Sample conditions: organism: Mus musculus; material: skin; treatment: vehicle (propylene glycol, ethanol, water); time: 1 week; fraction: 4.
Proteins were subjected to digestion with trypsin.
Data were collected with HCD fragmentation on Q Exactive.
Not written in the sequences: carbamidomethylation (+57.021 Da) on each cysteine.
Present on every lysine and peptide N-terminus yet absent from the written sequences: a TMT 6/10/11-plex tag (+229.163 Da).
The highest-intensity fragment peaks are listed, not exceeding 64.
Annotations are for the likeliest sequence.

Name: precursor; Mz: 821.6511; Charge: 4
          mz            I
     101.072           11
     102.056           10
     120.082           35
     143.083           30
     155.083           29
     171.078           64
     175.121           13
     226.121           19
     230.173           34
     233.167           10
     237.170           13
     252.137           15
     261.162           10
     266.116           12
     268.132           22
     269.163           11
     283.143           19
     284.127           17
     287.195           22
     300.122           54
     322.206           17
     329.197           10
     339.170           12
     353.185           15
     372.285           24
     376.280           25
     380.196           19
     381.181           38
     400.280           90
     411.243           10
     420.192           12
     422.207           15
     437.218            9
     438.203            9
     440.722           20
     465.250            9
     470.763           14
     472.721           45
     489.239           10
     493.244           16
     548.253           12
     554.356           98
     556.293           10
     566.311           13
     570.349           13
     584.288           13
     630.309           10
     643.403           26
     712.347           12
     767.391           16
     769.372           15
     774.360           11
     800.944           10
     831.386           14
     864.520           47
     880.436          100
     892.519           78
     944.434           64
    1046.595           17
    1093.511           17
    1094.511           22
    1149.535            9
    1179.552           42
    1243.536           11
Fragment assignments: 175.121 = y1 +R, 329.197 = y3 +GP, 630.309 = y6 +GPM[+15.9949], 774.360 = y8 +GS, 831.386 = y9 +G, 944.434 = y10 +P[+15.9949], 472.721 = y10^2+, 287.195 = b1 +G, 400.280 = b2 +L, 554.356 = b4 +PG, 892.519 = b8, 1046.595 = b10 +PG, 566.311 = y6-64, 767.391 = y9-64, 880.436 = y10-64, 440.722 = y10-64^2+, 1179.552 = y13-64, 372.285 = a2, 864.520 = a8, 226.121 = internal GAP, 252.137 = internal PGP, 266.116 = internal PGE-18, 268.132 = internal GPP[+15.9949], 283.143 = internal GPQ, 284.127 = internal PGE, 300.122 = internal GEP[+15.9949], 339.170 = internal PP[+15.9949]GA, 380.196 = internal PGPQ, 381.181 = internal PPGE, 422.207 = internal PGPP[+15.9949]G, 437.218 = internal PGPQG, 493.244 = internal PGPP[+15.9949]GA, 584.288 = internal PGPQGF, 101.072 = Q immonium, 102.056 = E immonium, 120.082 = F immonium, 230.173 = cleaved tag
Possible sequences:
* GLPGPP[+15.9949]GAPGPQGFQGPPGEP[+15.9949]GEP[+15.9949]GGSGPM[+15.9949]GPR - 0.30
* GLPGPP[+15.9949]GAPGPQGFQGPPGEP[+15.9949]GEP[+15.9949]GGSGP[+15.9949]MGPR - 0.05
The site of the modification is ambiguous.
Neutral mass: 3282.575 Da